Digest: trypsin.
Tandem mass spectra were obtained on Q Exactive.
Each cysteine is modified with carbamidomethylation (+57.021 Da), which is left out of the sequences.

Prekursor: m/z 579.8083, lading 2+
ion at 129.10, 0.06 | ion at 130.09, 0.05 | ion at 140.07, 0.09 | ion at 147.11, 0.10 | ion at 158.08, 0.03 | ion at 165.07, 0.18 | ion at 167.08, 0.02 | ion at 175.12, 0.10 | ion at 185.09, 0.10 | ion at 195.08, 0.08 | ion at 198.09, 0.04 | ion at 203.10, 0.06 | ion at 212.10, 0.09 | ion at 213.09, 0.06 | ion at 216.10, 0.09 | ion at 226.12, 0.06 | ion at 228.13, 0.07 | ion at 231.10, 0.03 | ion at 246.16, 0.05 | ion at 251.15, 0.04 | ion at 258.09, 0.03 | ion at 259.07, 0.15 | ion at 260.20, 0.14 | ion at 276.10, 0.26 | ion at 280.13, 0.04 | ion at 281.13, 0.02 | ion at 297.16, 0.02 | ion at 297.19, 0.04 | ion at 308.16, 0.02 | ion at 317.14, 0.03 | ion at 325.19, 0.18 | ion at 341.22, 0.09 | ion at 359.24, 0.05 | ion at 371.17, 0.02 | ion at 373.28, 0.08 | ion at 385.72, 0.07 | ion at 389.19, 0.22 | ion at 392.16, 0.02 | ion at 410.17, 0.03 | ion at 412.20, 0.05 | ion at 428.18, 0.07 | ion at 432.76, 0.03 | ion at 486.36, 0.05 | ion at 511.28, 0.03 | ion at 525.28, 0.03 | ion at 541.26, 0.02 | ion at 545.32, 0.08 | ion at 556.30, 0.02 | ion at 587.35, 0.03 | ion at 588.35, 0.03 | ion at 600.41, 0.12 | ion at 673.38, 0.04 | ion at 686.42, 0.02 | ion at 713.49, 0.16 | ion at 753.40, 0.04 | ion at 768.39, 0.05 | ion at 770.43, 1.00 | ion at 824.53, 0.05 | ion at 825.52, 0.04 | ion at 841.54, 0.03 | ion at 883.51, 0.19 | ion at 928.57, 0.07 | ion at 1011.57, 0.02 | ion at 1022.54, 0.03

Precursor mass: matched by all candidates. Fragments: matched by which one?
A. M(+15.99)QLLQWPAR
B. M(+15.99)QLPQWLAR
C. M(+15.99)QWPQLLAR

Candidate B, M(+15.99)QLPQWLAR.

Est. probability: 0.99
Fragment assignments: [(175.12, "y(1)"), (212.10, "b(2)-CH4SO"), (226.12, "internal-PQ"), (246.16, "y(2)"), (258.09, "b(2)-H2O"), (259.07, "b(2)-NH3"), (276.10, "b(2)"), (325.19, "b(3)-CH4SO"), (359.24, "y(3)"), (371.17, "b(3)-H2O"), (385.72, "y(6)²⁺"), (389.19, "b(3)"), (412.20, "internal-PQW"), (525.28, "internal-LPQW"), (545.32, "y(4)"), (673.38, "y(5)"), (753.40, "y(6)-NH3"), (770.43, "y(6)"), (883.51, "y(7)"), (1011.57, "y(8)")]
Likely interfering peptide: ETSQLNLILK (2+), giving y(1) 147.11, b(2) 231.10, y(2) 260.20, y(3) 373.28, y(4) 486.36, y(5) 600.41, y(6) 713.49, y(7) 841.54, y(8) 928.57